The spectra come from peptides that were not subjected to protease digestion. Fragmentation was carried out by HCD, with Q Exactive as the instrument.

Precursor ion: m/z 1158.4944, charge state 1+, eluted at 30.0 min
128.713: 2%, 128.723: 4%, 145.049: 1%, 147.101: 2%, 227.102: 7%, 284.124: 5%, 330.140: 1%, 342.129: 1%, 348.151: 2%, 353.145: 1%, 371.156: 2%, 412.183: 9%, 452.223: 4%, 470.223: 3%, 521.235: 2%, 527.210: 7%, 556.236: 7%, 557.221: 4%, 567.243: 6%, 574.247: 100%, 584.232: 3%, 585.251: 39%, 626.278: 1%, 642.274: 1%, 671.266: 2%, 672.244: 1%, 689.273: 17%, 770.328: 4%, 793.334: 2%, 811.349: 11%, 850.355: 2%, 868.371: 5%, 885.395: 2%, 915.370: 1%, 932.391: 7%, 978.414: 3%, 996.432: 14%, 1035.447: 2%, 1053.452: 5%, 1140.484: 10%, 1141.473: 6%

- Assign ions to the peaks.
  227.10 b2, 284.12 b3, 330.14 y4-H2O, 342.13 internal DPE, 348.15 y4, 371.16 b4, 412.18 internal PEGQ, 470.22 b5, 556.24 y6-H2O, 557.22 y6-NH3, 567.24 b6-H2O, 574.25 y6, 585.25 b6, 671.27 y7-H2O, 672.24 y7-NH3, 689.27 y7, 770.33 y8-H2O, 793.33 b8-H2O, 811.35 b8, 850.36 b9-H2O, 868.37 b9, 915.37 y10-NH3, 932.39 y10, 978.41 b10-H2O, 996.43 b10, 1035.45 b11-H2O, 1053.45 b11, 1140.48 precursor-H2O, 1141.47 precursor-NH3

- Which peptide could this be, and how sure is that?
  PEGSVDPEGQGS
Conf.: 99%
Close rivals: none close